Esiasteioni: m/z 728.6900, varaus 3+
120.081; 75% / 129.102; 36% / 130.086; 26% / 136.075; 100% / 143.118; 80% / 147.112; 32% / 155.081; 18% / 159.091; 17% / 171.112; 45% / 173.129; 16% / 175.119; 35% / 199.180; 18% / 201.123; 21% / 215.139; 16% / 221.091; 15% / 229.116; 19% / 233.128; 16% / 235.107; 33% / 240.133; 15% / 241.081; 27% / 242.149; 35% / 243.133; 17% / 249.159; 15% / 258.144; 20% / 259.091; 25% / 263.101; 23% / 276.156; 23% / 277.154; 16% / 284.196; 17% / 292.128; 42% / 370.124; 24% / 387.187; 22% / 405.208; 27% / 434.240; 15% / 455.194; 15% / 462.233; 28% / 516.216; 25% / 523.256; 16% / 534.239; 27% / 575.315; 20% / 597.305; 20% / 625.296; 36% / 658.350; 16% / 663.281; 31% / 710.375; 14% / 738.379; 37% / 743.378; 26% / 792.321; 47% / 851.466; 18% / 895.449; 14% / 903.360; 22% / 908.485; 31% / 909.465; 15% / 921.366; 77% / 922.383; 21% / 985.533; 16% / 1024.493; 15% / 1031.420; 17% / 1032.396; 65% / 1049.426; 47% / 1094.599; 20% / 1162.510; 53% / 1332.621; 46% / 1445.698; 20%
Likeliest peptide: AVYGAYILGILQEEEEEEK as its M+1 isotope
Conf.: very likely
Formula: C98H151N21O35 | Calculated monoisotopic mass: 2182.0681 Da | Taxon: Homo sapiens
Marked peaks: 129.10 = y1-H2O+, 130.09 = y1-NH3+, 136.08 = imm(Y), 143.12 = a2+, 147.11 = y1+, 171.11 = b2+, 221.09 = internal YG, 235.11 = internal AY, 241.08 = internal EE-H2O, 242.15 = internal LQ, 249.16 = internal YI-CO, 258.14 = y2-H2O+, 259.09 = internal EE, 276.16 = y2+, 277.15 = internal YI, 284.20 = internal ILG, 292.13 = internal YGA, 387.19 = y3-H2O+, 434.24 = a5+, 455.19 = internal YGAY, 462.23 = b5+, 534.24 = y4+, 597.31 = a6+, 625.30 = b6+, 663.28 = y5+, 738.38 = b7+, 792.32 = y6+, 851.47 = b8+, 903.36 = y7-H2O+, 908.49 = b9+, 921.37 = y7+, 1031.42 = y8-H2O+, 1032.40 = y8-NH3+, 1049.43 = y8+, 1162.51 = y9+, 1332.62 = y11+, 1445.70 = y12+

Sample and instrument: The sample is from Homo sapiens. Sample details: run type: fraction series; strain: HEK293; material: cells; dose: 250 µg peptide; fraction: 02. The proteins had been digested by trypsin. Peptides were fragmented with HCD.